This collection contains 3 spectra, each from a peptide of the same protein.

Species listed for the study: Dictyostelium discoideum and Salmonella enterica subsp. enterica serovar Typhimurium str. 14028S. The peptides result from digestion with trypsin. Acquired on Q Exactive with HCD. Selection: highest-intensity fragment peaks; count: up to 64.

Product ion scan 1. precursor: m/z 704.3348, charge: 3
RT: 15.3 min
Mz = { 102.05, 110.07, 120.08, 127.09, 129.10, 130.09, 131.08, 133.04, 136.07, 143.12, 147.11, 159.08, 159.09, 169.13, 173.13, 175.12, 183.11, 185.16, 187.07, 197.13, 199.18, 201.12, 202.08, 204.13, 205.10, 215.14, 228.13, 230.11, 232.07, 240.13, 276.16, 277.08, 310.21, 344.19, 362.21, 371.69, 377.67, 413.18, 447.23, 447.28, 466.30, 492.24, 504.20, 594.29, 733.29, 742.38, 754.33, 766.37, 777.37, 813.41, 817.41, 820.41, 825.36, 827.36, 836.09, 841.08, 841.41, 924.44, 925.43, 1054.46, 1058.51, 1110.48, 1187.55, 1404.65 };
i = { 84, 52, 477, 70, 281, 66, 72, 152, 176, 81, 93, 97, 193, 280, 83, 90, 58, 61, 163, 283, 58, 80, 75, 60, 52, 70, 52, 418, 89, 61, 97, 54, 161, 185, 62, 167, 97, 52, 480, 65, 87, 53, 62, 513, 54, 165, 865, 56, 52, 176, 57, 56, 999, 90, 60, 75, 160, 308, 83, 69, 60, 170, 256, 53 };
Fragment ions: 175.12 y1+; 276.16 y2+; 447.23 y4+; 594.29 y5+; 754.33 y6+; 377.67 y6++; 825.36 y7+; 413.18 y7++; 924.44 y8+; 1110.48 y10+; 197.13 b2+; 310.21 b3+; 466.30 b5+; 742.38 b7+; 813.41 b8+; 1058.51 b11+; 1187.55 b12+; 169.13 a2+; 159.08 AS internal; 187.07 GE internal; 205.10 FG internal; 232.07 AC[Carbamidomethyl] internal; 277.08 EM[Oxidation] internal; 102.05 imm(E); 120.08 imm(F); 133.04 imm(C(cam))
Best candidate: PVLGVEM[Oxidation]ASTGEVAC[Carbamidomethyl]FGNTR (very strong)

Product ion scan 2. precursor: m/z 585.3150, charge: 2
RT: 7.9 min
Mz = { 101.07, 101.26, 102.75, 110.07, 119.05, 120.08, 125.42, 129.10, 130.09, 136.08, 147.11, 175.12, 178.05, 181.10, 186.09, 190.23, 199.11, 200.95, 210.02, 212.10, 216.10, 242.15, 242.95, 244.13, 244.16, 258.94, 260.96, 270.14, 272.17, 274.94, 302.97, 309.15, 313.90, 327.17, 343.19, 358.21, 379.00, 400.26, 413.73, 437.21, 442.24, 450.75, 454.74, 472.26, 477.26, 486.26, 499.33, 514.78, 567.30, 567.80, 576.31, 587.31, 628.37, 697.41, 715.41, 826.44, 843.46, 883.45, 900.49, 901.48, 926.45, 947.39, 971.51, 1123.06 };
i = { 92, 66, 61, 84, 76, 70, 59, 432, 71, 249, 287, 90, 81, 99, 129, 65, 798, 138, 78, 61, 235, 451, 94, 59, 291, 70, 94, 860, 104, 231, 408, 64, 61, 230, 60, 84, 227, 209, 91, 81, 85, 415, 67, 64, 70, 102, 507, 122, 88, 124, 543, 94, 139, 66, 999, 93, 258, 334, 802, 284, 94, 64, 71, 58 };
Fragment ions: 147.11 y1+; 244.16 y2+; 400.26 y3+; 499.33 y4+; 628.37 y5+; 715.41 y6+; 358.21 y6++; 900.49 y8+; 450.75 y8++; 486.26 y9++; 514.78 y10++; 199.11 b2+; 270.14 b3+; 327.17 b4+; 129.10 y1-H2O+; 130.09 y1-NH3+; 826.44 y7-NH3+; 413.73 y7-NH3++; 442.24 y8-NH3++; 477.26 y9-H2O++; 181.10 b2-H2O+; 309.15 b4-H2O+; 437.21 b5-H2O+; 242.15 a3+; 576.31 p-H2O++; 186.09 GQ internal; 216.10 QS internal; 101.07 imm(Q)
Best candidate: [Formyl]-IGAGQSEVRPK (strong)

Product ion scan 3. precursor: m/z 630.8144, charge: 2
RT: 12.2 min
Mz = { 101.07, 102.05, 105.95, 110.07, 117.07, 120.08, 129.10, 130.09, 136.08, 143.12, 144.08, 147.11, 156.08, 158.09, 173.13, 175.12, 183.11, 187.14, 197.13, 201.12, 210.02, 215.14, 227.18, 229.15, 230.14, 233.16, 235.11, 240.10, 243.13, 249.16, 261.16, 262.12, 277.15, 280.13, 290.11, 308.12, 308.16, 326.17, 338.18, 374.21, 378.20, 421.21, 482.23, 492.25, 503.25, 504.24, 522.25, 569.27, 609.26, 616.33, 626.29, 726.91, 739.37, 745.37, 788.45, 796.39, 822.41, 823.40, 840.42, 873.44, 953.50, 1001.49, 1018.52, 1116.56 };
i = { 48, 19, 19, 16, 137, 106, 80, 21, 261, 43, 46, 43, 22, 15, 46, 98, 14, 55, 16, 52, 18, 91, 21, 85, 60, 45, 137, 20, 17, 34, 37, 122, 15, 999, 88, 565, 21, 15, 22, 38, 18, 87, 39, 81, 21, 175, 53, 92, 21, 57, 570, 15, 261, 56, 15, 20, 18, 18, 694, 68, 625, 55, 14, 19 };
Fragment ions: 175.12 y1+; 338.18 y2+; 482.23 y4+; 569.27 y5+; 626.29 y6+; 739.37 y7+; 840.42 y8+; 953.50 y9+; 1116.56 y10+; 308.12 b2+; 421.21 b3+; 522.25 b4+; 158.09 y1-NH3+; 609.26 y6-NH3+; 822.41 y8-H2O+; 290.11 b2-H2O+; 504.24 b4-H2O+; 117.07 a1+; 280.13 a2+; 187.14 IT-CO internal; 197.13 IT-H2O internal; 215.14 IT internal; 249.16 YI-CO internal; 277.15 YI internal; 378.20 YIT internal; 136.08 imm(Y)
Best candidate: [Carbamidomethyl]-SYITLGSGSYR (strong)

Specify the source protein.
Multifunctional protein pyr1-3 (pyr1-3, P20054, Dictyostelium discoideum).